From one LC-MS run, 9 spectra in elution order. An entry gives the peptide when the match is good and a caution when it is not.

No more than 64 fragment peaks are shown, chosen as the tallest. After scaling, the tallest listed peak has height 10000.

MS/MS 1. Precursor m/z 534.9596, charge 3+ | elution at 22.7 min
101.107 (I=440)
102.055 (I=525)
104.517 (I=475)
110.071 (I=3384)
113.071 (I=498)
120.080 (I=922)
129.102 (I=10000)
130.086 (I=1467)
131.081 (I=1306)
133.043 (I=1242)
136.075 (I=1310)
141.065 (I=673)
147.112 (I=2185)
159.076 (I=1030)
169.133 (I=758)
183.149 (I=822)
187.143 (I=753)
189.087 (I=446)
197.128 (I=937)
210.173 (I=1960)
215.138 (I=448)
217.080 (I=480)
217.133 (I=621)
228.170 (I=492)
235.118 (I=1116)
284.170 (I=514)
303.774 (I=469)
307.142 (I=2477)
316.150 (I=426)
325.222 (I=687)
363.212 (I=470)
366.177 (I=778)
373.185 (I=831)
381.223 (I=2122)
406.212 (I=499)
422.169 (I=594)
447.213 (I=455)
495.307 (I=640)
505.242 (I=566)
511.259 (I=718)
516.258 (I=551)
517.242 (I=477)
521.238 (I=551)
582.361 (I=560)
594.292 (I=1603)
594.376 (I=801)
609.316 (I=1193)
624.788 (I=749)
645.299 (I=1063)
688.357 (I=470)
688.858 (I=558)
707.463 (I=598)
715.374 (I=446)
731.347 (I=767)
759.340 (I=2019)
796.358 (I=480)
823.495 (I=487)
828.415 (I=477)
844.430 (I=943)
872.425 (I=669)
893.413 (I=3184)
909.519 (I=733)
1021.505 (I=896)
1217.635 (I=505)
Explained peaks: a1 (101.107) | F immonium (120.080) | y1-H2O (129.102) | y1-NH3 (130.086) | C(cam) immonium (133.043) | y1 (147.112) | b2 (228.170) | y2 (307.142) | int. PVK (325.222) | int. PFQ (373.185) | y3 (422.169) | y7²⁺ (447.213) | y8²⁺ (511.259) | y4 (521.238) | b6 (582.361) | y10²⁺ (609.316) | y12²⁺ (688.357) | y12²⁺ M+1 (688.858) | y6 (796.358) | y7 (893.413) | y8 (1021.505) | y10 (1217.635)
Shortlist:
#1 KVSAPVKPFQVN[Deamidated]C[Carbamidomethyl]K: very high, 99%

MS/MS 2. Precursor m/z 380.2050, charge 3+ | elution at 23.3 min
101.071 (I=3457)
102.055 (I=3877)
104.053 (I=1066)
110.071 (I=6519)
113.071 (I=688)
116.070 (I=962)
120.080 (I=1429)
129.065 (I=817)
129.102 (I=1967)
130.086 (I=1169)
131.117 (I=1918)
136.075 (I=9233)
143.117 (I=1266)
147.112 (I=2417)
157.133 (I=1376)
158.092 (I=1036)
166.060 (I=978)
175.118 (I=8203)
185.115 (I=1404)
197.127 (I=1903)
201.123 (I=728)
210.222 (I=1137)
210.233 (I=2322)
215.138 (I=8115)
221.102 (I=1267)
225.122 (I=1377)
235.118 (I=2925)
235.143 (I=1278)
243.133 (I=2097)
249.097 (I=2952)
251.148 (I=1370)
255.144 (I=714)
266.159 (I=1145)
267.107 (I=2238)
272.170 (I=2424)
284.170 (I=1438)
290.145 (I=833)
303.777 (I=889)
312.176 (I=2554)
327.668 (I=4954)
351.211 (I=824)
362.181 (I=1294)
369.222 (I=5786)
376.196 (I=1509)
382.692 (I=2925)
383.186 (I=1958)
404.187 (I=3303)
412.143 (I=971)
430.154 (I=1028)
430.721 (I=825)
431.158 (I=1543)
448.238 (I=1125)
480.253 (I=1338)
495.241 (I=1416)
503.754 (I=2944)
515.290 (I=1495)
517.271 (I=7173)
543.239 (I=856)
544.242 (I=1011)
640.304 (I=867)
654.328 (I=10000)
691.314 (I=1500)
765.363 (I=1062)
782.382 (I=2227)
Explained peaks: Q immonium (101.071) | E immonium (102.055) | H immonium (110.071) | y1-NH3 (158.092) | y1 (175.118) | a2 (215.138) | b2-H2O (225.122) | b2 (243.133) | int. HL (251.148) | y2 (290.145) | y5²⁺ (327.668) | y6-H2O²⁺ (382.692) | y6-NH3²⁺ (383.186) | y3 (404.187) | y7²⁺ (448.238) | y8-H2O²⁺ (503.754) | y4 (517.271) | y5 (654.328) | y6-NH3 (765.363) | y6 (782.382)
Shortlist:
#1 LELQHLNDR as its M+1 isotope: very high, 99%

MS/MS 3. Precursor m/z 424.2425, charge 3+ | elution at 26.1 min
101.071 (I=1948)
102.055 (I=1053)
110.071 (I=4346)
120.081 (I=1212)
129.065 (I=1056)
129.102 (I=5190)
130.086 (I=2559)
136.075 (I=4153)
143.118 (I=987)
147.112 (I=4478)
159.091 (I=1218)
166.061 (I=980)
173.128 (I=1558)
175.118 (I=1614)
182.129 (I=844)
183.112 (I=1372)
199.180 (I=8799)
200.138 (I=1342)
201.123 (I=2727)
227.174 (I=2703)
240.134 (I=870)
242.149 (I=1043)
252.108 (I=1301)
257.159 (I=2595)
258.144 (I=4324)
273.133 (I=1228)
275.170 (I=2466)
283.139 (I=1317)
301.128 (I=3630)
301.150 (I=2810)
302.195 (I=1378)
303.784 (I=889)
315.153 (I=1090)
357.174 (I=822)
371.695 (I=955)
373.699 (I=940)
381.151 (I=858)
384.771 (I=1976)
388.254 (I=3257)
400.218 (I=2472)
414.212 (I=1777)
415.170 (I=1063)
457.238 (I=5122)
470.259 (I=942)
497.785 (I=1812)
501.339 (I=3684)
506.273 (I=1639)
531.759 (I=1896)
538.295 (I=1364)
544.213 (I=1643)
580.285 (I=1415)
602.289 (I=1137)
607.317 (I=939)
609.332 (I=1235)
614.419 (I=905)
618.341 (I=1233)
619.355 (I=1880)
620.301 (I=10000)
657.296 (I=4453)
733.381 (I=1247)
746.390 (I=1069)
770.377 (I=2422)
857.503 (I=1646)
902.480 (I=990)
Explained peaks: Q immonium (101.071) | E immonium (102.055) | H immonium (110.071) | y1-H2O (129.102) | y1-NH3 (130.086) | Y immonium (136.075) | y1 (147.112) | y2-H2O (257.159) | y2-NH3 (258.144) | y2 (275.170) | int. NEI (357.174) | int. HNE (381.151) | y3 (388.254) | b3 (414.212) | int. YHN (415.170) | int. NEIL (470.259) | y8²⁺ (497.785) | y4 (501.339) | int. YHNE (544.213) | y5 (614.419) | b5 (657.296) | b6 (770.377) | y7 (857.503)
Shortlist:
#1 IYHNEILIQK: very high, 99%

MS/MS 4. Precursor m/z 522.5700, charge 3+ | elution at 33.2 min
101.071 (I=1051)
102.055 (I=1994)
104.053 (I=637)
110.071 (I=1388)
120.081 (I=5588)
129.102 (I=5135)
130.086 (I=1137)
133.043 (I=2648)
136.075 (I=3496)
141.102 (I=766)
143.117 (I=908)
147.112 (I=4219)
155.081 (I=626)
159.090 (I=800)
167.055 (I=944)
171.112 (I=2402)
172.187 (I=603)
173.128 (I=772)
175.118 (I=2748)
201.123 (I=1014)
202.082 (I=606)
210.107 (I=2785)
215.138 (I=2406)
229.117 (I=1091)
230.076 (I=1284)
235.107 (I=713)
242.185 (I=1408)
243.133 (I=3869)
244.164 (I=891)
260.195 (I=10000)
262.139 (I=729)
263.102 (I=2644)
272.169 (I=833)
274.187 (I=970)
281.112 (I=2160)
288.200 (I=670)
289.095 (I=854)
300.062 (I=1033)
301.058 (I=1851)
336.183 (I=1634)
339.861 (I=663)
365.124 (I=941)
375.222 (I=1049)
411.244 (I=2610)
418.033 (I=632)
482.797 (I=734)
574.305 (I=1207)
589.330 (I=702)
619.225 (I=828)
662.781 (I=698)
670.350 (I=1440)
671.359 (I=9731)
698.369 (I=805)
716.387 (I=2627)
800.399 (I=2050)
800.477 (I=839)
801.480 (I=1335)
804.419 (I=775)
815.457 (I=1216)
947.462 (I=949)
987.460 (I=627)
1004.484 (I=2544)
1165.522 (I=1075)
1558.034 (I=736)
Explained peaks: E immonium (102.055) | H immonium (110.071) | F immonium (120.081) | C(cam) immonium (133.043) | Y immonium (136.075) | a2 (143.117) | b2 (171.112) | y1 (175.118) | y2 (274.187) | int. GAC[Carbamidomethyl] (289.095) | y5²⁺ (336.183) | int. C[Carbamidomethyl]GF (365.124) | y3 (411.244) | y4 (574.305) | b6 (619.225) | y10²⁺ (662.781) | y5 (671.359) | y6 (800.399) | y7 (947.462) | y8-NH3 (987.460) | y8 (1004.484)
Shortlist:
#1 IGAC[Carbamidomethyl]C[Carbamidomethyl]GFEPYHVR: very high, 99%

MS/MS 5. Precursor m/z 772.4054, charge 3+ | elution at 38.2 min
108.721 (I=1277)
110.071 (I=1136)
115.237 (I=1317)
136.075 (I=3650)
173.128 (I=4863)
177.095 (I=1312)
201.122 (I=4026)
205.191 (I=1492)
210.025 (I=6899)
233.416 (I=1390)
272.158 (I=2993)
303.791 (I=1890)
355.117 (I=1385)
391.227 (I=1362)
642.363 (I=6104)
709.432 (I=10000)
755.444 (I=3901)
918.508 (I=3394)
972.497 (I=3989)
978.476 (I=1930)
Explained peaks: H immonium (110.071) | Y immonium (136.075) | a2 (173.128) | b2 (201.122) | b3 (272.158) | y6 (642.363) | y7 (755.444) | y8 (918.508) | y18²⁺ (972.497)
Shortlist:
#1 SLAVGELSHSSNTLYIGGRPQK as its M+1 isotope: high, 85%

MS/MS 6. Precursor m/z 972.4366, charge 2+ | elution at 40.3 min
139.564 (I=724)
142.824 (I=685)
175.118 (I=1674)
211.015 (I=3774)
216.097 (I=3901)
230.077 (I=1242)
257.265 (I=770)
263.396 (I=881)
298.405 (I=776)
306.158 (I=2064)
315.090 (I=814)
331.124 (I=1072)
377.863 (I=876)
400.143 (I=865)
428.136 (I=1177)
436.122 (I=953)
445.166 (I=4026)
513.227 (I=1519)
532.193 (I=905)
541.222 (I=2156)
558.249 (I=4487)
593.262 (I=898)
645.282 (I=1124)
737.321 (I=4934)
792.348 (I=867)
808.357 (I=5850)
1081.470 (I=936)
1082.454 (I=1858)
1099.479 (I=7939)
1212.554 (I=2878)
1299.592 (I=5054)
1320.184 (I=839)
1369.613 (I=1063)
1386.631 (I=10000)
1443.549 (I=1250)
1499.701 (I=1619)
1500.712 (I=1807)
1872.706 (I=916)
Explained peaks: no assignments
Shortlist: unknown

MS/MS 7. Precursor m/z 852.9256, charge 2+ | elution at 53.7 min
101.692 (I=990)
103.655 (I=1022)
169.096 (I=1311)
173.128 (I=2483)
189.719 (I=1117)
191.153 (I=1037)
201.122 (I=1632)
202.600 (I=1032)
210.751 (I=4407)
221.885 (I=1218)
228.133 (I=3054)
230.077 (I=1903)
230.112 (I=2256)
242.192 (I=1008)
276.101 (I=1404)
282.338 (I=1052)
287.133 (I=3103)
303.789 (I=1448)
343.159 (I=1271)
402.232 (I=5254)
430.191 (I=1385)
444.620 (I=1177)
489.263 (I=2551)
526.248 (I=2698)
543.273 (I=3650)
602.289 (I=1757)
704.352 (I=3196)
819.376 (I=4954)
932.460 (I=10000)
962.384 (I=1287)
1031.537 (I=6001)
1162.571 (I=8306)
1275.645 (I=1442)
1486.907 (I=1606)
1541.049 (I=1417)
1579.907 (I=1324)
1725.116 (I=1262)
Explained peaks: int. PA (169.096) | a2 (173.128) | b2 (201.122) | int. NL (228.133) | int. DN (230.077) | int. LDN (343.159) | y4 (402.232) | b4 (430.191) | y5 (489.263) | b5-NH3 (526.248) | b5 (543.273) | y8 (704.352) | y9 (819.376) | y10 (932.460) | y11 (1031.537) | y12 (1162.571) | y13 (1275.645)
Shortlist:
#1 SLDNLMVIN[Deamidated]GGTSPASK: very high, 99%

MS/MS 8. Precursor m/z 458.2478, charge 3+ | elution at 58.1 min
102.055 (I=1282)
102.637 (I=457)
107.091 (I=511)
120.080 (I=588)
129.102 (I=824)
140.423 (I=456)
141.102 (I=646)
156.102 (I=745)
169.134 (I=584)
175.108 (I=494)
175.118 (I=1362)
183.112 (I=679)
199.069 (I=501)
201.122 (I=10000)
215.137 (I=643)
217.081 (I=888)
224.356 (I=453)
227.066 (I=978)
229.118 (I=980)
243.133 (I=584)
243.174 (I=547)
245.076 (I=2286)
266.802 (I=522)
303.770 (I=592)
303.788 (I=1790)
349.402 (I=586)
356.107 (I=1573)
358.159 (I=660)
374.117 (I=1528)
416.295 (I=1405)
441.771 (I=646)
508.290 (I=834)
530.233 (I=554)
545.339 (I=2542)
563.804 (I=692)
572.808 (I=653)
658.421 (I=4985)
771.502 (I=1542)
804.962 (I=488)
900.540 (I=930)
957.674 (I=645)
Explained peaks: no assignments
Shortlist: not identified

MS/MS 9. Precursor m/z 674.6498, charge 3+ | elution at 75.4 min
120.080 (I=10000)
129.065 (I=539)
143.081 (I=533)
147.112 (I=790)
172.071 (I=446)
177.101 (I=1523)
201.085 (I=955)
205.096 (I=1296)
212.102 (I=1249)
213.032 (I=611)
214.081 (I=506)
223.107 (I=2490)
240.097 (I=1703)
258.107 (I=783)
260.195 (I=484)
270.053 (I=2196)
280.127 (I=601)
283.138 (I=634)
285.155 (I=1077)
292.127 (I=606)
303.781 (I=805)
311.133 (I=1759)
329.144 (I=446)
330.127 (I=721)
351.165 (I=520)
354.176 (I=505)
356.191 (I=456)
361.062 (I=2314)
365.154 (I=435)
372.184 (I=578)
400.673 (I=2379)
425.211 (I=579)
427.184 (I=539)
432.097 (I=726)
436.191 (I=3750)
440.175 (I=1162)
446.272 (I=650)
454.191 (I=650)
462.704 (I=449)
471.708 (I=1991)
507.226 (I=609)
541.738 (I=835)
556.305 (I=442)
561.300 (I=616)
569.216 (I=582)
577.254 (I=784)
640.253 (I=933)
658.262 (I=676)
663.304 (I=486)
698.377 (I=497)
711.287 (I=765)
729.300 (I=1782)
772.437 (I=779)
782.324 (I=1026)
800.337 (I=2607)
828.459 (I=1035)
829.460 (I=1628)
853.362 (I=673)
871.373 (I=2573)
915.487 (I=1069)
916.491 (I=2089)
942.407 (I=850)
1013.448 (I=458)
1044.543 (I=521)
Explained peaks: F immonium (120.080) | int. AA (143.081) | int. GN (172.071) | int. AE (201.085) | y2-H2O (205.096) | y2 (223.107) | b2-H2O (240.097) | b2 (258.107) | y3 (280.127) | int. LGN (285.155) | int. SGF (292.127) | b3-H2O (311.133) | b3 (329.144) | int. AEE (330.127) | int. ALGN (356.191) | int. GNIS (372.184) | b4-H2O (440.175) | y5 (454.191) | b5-H2O (569.216) | b6-H2O (640.253) | b6 (658.262) | y7-H2O (663.304) | b7-H2O (711.287) | b7 (729.300) | b8-H2O (782.324) | b8 (800.337) | b9-H2O (853.362) | b9 (871.373) | b10 (942.407) | b11 (1013.448)
Shortlist:
#1 EQAEEAAAAAASALGNISSGFG: very high, 99%

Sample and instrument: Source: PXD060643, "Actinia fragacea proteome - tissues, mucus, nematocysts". Derived from Actinia fragacea. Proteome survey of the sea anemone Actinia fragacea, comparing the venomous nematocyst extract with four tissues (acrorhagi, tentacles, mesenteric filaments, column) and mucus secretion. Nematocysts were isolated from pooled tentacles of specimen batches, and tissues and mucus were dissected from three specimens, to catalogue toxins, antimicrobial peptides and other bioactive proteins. Sample conditions: extract: SDT buffer protein extract, trypsin digest. The peptides result from digestion with trypsin. Instrument: Q Exactive HF, HCD.